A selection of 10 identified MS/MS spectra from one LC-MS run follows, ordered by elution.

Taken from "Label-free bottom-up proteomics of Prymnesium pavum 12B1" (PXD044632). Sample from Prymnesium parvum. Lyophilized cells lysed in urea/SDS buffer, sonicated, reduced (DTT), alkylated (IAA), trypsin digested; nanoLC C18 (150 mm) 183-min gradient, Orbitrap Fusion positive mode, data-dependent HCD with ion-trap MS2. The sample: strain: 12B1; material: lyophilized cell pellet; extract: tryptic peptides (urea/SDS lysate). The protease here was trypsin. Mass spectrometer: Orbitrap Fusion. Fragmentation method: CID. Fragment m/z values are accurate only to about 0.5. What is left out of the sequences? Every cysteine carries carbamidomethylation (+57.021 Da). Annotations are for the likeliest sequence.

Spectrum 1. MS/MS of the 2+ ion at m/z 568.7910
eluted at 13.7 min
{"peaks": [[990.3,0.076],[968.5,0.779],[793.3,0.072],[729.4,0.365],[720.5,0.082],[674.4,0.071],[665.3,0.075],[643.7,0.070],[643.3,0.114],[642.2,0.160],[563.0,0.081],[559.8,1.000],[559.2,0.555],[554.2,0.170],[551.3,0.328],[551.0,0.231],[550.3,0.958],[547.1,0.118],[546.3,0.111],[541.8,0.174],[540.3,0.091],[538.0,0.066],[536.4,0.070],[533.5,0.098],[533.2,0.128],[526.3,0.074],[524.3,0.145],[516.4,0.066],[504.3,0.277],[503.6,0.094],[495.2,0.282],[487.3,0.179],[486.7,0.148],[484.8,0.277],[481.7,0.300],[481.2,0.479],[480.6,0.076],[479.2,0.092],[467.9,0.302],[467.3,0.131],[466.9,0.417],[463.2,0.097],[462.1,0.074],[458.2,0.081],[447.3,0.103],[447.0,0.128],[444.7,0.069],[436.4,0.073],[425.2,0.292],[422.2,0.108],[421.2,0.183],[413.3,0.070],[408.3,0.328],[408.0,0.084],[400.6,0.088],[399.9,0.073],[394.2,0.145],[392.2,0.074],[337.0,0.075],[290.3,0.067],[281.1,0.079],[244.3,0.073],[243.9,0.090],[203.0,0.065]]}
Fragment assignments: 642.2 y_7, 729.4 y_8, 400.6 y_9 2+, 436.4 y_10 2+, 968.5 y_11, 484.8 y_11 2+, 533.2 y_12 2+, 408.3 b_5, 495.2 b_6, 467.3 a_6, 559.8 prec-H2O 2+
Peptide candidates:
  APPAASPAGGGQR	99%

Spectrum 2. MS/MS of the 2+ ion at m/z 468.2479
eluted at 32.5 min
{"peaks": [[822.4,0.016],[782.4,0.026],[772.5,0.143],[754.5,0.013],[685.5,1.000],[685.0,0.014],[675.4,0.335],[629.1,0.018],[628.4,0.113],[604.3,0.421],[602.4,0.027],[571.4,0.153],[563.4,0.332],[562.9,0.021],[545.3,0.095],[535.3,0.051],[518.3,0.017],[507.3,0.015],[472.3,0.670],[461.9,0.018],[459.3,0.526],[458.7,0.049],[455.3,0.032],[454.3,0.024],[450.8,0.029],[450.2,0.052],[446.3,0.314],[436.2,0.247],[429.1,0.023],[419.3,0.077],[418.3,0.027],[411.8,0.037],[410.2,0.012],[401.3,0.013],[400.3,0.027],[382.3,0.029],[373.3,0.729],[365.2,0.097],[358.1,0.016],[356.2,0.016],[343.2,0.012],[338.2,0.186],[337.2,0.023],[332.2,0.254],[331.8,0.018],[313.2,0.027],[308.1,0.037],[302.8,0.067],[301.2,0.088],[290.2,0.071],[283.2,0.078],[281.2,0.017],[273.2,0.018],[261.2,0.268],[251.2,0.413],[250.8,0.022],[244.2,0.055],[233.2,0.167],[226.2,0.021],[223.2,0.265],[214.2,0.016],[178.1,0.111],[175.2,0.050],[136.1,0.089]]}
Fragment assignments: 175.2 y_1, 373.3 y_3, 472.3 y_4, 571.4 y_5, 628.4 y_6, 685.5 y_7, 772.5 y_8, 251.2 b_2, 308.1 b_3, 365.2 b_4, 563.4 b_6, 454.3 y_4-H2O, 455.3 y_4-NH3, 233.2 b_2-H2O, 290.2 b_3-H2O, 446.3 b_5-H2O, 545.3 b_6-H2O, 223.2 a_2, 337.2 a_4, 436.2 a_5, 535.3 a_6, 459.3 prec-H2O 2+
Peptide candidates:
  YSGGVVPTR	99%

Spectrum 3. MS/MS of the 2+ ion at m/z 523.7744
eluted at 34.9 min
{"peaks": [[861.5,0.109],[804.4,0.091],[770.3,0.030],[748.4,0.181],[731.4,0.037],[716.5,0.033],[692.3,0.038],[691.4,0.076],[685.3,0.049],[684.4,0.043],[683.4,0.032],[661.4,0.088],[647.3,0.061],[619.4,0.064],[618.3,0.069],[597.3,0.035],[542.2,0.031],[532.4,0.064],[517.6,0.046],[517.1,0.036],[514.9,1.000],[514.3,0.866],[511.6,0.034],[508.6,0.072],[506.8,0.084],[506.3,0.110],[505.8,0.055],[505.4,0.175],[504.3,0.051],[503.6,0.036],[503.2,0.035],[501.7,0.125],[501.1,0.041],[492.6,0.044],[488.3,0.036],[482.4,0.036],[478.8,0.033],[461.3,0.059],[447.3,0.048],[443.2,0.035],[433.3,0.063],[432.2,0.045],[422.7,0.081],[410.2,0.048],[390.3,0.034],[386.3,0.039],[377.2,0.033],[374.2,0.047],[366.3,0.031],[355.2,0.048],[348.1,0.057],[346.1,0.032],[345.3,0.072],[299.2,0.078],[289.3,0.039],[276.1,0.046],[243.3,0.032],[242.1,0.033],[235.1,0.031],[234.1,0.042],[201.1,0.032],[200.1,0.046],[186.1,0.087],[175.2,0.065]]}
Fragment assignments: 234.1 y_2, 461.3 y_4, 532.4 y_5, 661.4 y_6, 748.4 y_7, 861.5 y_8, 186.1 b_2, 299.2 b_3, 386.3 b_4, 731.4 y_7-NH3, 683.4 b_7-NH3, 514.9 prec-H2O 2+
Peptide candidates:
  ANLSEANLSK	99%

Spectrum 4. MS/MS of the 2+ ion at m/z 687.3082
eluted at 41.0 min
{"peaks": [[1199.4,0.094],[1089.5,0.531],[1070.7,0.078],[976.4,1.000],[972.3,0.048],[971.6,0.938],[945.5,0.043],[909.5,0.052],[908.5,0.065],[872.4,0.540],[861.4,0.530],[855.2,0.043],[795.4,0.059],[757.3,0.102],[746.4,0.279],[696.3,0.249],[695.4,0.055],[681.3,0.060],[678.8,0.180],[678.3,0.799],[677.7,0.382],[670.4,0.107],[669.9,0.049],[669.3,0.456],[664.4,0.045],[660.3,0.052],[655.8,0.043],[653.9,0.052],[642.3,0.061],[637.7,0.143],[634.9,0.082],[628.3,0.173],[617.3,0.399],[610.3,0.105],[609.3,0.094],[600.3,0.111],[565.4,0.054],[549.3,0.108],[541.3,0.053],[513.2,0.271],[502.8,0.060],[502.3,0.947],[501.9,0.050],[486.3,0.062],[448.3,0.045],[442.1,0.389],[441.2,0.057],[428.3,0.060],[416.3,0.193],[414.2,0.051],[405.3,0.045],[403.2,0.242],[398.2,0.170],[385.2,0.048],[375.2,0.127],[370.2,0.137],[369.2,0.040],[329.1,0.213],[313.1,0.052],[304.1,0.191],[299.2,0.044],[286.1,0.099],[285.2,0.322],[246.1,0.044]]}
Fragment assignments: 304.1 y_2, 405.3 y_3, 502.3 y_4, 617.3 y_5, 746.4 y_6, 861.4 y_7, 976.4 y_8, 1089.5 y_9, 609.3 y_10 2+, 637.7 y_11 2+, 285.2 b_3, 398.2 b_4, 513.2 b_5, 628.3 b_6, 757.3 b_7, 872.4 b_8, 1199.4 b_11, 610.3 b_6-H2O, 370.2 a_4, 678.3 prec-H2O 2+
Peptide candidates:
  VGQLDDEDPTER	99%

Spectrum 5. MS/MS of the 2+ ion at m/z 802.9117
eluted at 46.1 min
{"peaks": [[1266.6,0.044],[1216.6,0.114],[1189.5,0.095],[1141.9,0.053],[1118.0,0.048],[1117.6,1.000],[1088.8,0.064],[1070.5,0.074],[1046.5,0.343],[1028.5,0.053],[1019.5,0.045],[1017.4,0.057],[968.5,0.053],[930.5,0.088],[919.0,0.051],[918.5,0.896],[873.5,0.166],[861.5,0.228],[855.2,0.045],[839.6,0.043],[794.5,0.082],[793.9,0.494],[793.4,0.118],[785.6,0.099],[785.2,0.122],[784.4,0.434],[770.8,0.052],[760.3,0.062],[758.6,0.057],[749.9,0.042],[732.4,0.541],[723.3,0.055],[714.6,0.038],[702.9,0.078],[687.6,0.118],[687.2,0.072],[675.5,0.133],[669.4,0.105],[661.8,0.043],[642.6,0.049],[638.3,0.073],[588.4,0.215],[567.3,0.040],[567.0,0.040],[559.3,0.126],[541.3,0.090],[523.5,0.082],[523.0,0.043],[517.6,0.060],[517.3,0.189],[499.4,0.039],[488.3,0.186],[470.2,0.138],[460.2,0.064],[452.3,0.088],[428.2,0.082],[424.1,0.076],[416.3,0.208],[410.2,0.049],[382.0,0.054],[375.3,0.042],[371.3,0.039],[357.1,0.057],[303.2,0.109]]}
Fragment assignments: 303.2 y_2, 416.3 y_3, 517.3 y_4, 588.4 y_5, 675.5 y_6, 732.4 y_7, 861.5 y_8, 918.5 y_9, 1046.5 y_10, 1117.6 y_11, 1216.6 y_12, 702.9 y_14 2+, 488.3 b_5, 559.3 b_6, 687.6 b_7, 873.5 b_9, 930.5 b_10, 1017.4 b_11, 1189.5 b_13, 499.4 y_4-H2O, 1028.5 y_10-H2O, 371.3 b_4-H2O, 470.2 b_5-H2O, 541.3 b_6-H2O, 669.4 b_7-H2O, 1070.5 b_12-H2O, 793.9 prec-H2O 2+
Peptide candidates:
  LSSTVAQGEGSATLQR	99%

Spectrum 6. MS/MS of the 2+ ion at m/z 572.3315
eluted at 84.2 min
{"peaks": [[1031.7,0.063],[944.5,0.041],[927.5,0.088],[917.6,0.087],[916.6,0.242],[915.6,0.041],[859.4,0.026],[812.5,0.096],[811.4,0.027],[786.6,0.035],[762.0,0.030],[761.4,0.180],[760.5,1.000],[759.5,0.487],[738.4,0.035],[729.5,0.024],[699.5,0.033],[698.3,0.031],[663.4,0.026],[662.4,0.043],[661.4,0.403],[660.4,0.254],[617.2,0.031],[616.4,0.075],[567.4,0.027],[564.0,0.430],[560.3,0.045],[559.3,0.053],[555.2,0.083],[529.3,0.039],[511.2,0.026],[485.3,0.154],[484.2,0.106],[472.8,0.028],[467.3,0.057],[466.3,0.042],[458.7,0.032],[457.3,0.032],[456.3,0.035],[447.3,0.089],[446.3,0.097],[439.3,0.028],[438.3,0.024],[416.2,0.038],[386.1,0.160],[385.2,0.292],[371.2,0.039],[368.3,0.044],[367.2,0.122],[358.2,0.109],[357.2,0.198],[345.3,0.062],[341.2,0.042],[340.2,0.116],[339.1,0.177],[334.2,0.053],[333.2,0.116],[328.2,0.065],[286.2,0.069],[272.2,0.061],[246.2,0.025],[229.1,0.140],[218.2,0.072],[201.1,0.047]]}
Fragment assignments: 218.2 y_2, 333.2 y_3, 446.3 y_4, 559.3 y_5, 660.4 y_6, 759.5 y_7, 915.6 y_9, 229.1 b_2, 286.2 b_3, 385.2 b_4, 484.2 b_5, 698.3 b_7, 811.4 b_8, 367.2 b_4-H2O, 466.3 b_5-H2O, 567.4 b_6-H2O, 357.2 a_4, 456.3 a_5, 368.3 b_4-H2O iso1
Peptide candidates:
  LDGVVTLIDAK	99%

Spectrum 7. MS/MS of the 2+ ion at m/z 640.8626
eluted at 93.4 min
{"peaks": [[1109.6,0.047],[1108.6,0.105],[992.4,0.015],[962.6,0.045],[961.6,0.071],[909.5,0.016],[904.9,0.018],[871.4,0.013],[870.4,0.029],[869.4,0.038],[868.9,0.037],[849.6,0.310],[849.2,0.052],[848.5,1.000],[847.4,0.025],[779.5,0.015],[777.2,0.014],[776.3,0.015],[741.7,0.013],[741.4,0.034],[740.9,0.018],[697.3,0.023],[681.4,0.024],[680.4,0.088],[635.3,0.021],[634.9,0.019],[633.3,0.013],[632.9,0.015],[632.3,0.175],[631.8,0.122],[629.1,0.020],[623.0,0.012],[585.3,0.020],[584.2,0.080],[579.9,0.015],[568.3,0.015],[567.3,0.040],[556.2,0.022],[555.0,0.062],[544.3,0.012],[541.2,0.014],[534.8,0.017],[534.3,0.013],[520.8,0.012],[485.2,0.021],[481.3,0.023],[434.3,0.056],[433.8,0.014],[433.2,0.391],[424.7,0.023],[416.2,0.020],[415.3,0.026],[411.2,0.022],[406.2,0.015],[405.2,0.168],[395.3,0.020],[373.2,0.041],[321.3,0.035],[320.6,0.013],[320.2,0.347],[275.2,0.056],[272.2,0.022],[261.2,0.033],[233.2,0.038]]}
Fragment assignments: 395.3 y_3, 680.4 y_6, 848.5 y_8, 424.7 y_8 2+, 961.6 y_9, 481.3 y_9 2+, 1108.6 y_10, 555.0 y_10 2+, 320.2 b_3, 433.2 b_4, 415.3 b_4-H2O, 405.2 a_4, 631.8 prec-H2O 2+, 681.4 y_6 iso1, 962.6 y_9 iso1, 1109.6 y_10 iso1
Peptide candidates:
  TAFIPAATITFK	90%

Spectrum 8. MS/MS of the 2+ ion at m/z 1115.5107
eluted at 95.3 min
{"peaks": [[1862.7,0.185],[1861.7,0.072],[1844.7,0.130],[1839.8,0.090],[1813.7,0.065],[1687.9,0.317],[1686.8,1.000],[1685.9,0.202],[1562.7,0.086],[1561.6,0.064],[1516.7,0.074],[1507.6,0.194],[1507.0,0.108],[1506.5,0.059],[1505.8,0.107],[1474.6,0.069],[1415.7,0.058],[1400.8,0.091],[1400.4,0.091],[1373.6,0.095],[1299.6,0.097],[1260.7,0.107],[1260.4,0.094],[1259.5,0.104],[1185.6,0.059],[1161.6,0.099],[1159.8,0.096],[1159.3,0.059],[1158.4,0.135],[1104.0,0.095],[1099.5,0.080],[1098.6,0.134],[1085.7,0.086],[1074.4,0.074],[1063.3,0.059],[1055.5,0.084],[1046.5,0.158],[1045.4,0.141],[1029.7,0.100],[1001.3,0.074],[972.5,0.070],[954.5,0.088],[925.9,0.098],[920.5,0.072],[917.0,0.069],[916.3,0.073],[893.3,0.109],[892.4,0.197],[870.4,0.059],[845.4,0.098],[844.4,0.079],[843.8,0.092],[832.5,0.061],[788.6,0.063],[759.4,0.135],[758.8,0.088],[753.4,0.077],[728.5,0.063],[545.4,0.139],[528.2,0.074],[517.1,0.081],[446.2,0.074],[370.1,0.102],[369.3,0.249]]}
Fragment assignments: 369.3 y_3, 1045.4 y_9, 1158.4 y_10, 1259.5 y_11, 1685.9 y_15, 843.8 y_15 2+, 446.2 b_4, 545.4 b_5, 1185.6 b_11, 1299.6 b_12, 1561.6 b_14, 1861.7 b_17, 728.5 y_13-H2O 2+, 528.2 b_5-NH3, 954.5 b_9-NH3, 1055.5 b_10-NH3, 1844.7 b_17-NH3, 517.1 a_5, 1159.3 y_10 iso1, 1260.4 y_11 iso1
Peptide candidates:
  TDNDVPDTLTLNDFDANPPR	90%

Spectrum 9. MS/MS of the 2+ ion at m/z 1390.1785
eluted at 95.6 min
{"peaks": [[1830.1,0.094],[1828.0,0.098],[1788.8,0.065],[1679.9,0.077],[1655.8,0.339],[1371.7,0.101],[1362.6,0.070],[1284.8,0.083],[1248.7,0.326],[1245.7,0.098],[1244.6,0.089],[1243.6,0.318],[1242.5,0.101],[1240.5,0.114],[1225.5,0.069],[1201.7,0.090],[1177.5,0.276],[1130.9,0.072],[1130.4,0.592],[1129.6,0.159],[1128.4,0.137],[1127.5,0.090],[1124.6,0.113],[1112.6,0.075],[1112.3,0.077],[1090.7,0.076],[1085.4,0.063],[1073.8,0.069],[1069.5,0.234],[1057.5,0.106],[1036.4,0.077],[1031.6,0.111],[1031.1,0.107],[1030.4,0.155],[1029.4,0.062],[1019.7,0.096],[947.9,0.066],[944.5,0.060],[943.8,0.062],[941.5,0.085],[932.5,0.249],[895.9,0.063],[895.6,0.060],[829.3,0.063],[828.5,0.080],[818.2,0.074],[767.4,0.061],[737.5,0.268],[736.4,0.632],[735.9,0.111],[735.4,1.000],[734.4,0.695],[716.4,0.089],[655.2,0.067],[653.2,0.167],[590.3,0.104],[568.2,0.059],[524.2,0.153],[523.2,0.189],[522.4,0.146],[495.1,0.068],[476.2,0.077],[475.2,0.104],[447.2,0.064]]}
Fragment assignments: 932.5 y_8, 1019.7 y_9, 1090.7 y_10, 1177.5 y_11, 1248.7 y_12, 1655.8 y_16, 828.5 y_16 2+, 1828.0 y_18, 1069.5 y_21 2+, 1124.6 b_12, 495.1 b_6-H2O, 1830.1 b_20-H2O
Peptide candidates:
  SLGLAAEPNVGDNGVHASASPFEALAER	90%

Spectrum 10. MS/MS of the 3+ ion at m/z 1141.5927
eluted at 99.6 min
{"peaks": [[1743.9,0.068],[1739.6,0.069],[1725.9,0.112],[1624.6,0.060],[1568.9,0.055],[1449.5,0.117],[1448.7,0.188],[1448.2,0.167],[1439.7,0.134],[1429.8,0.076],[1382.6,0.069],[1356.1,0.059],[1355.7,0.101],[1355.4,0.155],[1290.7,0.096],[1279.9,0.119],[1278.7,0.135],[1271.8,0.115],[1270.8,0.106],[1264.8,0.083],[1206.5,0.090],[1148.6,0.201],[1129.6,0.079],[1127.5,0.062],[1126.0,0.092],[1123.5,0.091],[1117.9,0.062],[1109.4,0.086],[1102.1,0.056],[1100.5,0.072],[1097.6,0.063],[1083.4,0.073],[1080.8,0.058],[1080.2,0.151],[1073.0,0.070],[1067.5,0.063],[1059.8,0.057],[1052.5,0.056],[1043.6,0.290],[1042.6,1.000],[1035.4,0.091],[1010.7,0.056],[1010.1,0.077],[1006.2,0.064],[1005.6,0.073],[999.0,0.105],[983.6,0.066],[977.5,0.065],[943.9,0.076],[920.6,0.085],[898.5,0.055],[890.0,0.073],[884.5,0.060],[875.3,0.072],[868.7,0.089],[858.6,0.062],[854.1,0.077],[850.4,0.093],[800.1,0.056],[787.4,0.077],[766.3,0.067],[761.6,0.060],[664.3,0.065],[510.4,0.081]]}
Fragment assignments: 1042.6 y_9, 1271.8 y_11, 1429.8 y_13, 890.0 y_16 2+, 1080.2 y_20 2+, 1148.6 y_21 2+, 1206.5 y_22 2+, 1355.4 y_25 2+, 1448.7 y_27 2+, 999.0 y_28 3+, 884.5 b_9, 1127.5 b_11, 1743.9 b_17, 510.4 b_5-H2O, 1109.4 b_11-H2O, 1725.9 b_17-H2O, 1439.7 y_27-NH3 2+ or y_27-H2O 2+, 1043.6 y_9 iso1
Peptide candidates:
  ELEGVGEGLQDHPAVLVSYSATKPLSLTNEIR	90%